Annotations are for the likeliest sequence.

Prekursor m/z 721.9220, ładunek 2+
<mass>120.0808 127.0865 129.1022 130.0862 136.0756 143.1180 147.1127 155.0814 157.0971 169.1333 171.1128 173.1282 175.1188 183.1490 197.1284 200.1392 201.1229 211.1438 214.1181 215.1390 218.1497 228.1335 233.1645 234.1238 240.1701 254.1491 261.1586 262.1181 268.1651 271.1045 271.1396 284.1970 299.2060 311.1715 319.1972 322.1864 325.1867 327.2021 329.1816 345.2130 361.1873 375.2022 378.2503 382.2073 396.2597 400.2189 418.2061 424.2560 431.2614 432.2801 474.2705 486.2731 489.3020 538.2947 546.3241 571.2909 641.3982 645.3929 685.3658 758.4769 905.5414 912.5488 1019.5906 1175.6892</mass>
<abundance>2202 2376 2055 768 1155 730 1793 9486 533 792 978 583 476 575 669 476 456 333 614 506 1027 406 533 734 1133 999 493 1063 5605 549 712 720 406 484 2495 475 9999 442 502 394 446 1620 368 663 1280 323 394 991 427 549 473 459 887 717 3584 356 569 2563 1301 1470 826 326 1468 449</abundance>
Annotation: 147.1127 (y1) | 218.1497 (y2) | 319.1972 (y3) | 432.2801 (y4) | 489.3020 (y5) | 546.3241 (y6) | 645.3929 (y7) | 758.4769 (y8) | 905.5414 (y9) | 1019.5906 (y10) | 155.0814 (b2) | 268.1651 (b3) | 325.1867 (b4) | 424.2560 (b5) | 538.2947 (b6) | 685.3658 (b7) | 129.1022 (y1-H2O) | 130.0862 (y1-NH3) | 200.1392 (y2-H2O) | 201.1229 (y2-NH3) | 127.0865 (a2) | 240.1701 (a3) | 396.2597 (a5) | 143.1180 (internal GL-CO) | 157.0971 (internal GV) | 171.1128 (internal GL) | 197.1284 (internal IT-H2O) | 214.1181 (internal VN) | 215.1390 (internal IT) | 228.1335 (internal GLG) | 233.1645 (internal FL-CO) | 234.1238 (internal NF-CO) | 261.1586 (internal FL) | 262.1181 (internal NF) | 271.1396 (internal GVN) | 327.2021 (internal GLGV) | 329.1816 (internal GGIT) | 361.1873 (internal VNF) | 375.2022 (internal NFL) | 418.2061 (internal GVNF) | 474.2705 (internal VNFL) | 120.0808 (immonium F)
Likeliest peptide: [Delta:H(2)C(2)]-AGLGVNFLVGGITAK, strong, 90%
Mass error: +0.1 ppm
Explained intensity: 85%
Backbone bonds with an ion: 13 of 14
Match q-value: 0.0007
Source protein: Outer membrane protein beta-barrel domain-containing protein (TDE_1717, Q73LZ5)
Observed mass: 1441.829 Da
Order taken from the database: A1-G2

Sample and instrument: The sample comes from Treponema denticola ATCC 35405. Recorded for this sample: strain: ATCC 35405. The protease used was trypsin. The mass spectrometer used for acquisition was Q Exactive.